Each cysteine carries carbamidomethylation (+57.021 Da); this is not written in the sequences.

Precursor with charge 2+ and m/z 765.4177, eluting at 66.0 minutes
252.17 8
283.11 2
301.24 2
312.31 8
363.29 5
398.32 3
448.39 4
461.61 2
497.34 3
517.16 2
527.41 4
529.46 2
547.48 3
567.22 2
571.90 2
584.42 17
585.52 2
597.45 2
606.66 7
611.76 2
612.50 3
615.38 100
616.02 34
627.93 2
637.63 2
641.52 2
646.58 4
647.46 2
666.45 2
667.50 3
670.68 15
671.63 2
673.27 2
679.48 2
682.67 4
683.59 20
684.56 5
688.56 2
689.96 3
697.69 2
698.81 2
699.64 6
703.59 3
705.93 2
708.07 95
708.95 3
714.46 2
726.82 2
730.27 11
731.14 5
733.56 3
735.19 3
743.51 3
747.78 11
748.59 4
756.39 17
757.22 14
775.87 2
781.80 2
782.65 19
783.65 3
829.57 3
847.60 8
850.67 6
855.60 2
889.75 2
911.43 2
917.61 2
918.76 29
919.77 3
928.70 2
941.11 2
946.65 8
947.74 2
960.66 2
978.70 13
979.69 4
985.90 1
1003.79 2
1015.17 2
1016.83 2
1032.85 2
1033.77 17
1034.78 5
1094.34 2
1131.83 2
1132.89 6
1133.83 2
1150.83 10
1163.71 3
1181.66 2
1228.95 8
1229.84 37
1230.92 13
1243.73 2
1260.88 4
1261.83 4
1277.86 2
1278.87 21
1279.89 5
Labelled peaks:
y3-NH3+ 363.29
b4+ 398.32
b5+ 497.34
y4+ 527.41
y5+ or a6+ 584.42
b6+ 612.50
y11++ 615.38
y6-NH3+ 666.45
y12-H2O++ 670.68
y6+ 683.59
y6+ 13C 684.56
y13++ 708.07
precursor-H2O++ 756.39
y7+ 782.65
y7+ 13C 783.65
b8-H2O+ 829.57
b8+ 847.60
y8+ 918.76
y8+ 13C 919.77
b9+ 946.65
b9+ 13C 947.74
y9+ 1033.77
y9+ 13C 1034.78
b11+ 1150.83
y11+ 1229.84
y11+ 13C 1230.92
b12-H2O+ 1260.88
b12-NH3+ 1261.83
b12+ 1278.87
b12+ 13C 1279.89
Sequence: DGQPVDK[Label:13C(6)15N(2)]VVGFQPK[Label:13C(6)15N(2)]
Confidence: firm, 99%
Molecular formula: C56[13C]12H108N14[15N]4O21; Precursor error: -0.8 ppm; Protein: Thioredoxin (trxA, P0A0K6); Protein positions: 80-93; Precursor neutral mass: 1528.821 Da; Order taken from the database: G2-Q3, P13-K14

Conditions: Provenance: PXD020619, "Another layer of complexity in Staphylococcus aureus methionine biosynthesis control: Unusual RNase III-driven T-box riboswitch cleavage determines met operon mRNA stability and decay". Species: Staphylococcus aureus subsp. aureus str. Newman. Enzyme: trypsin. Precursors were fragmented using CID. Fragment tolerance: 0.5 m/z.